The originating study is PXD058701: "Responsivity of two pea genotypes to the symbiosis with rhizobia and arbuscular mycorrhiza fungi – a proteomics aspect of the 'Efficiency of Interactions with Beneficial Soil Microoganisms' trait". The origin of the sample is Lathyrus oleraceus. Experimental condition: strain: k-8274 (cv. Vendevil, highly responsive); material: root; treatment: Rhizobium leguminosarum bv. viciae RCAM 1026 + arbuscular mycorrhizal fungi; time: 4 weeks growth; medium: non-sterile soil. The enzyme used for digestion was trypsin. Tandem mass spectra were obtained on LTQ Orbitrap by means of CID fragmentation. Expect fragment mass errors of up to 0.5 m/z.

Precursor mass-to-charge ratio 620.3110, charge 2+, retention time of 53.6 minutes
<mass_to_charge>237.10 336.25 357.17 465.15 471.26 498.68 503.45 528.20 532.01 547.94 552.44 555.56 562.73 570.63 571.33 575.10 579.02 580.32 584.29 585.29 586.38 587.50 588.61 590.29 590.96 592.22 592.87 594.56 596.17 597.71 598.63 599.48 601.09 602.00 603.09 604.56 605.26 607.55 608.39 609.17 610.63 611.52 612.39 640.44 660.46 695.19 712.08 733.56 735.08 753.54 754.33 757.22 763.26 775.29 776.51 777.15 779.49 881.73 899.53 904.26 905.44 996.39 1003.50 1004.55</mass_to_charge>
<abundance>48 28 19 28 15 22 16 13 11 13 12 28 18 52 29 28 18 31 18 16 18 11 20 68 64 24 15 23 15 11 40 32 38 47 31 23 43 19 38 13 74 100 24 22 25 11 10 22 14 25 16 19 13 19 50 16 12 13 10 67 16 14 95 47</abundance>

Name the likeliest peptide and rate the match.
VHVEDGNSAGVR (confidence 98%)

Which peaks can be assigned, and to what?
{"660.46": "y7+", "775.29": "y8+", "904.26": "y9+", "1003.50": "y10+", "570.63": "y11++", "237.10": "b2+", "336.25": "b3+", "465.15": "b4+", "580.32": "b5+", "471.26": "y5-H2O+", "611.52": "prec-H2O++", "905.44": "y9+ isotope", "1004.55": "y10+ isotope"}

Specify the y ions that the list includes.
y7, y8, y9, y10 and y11.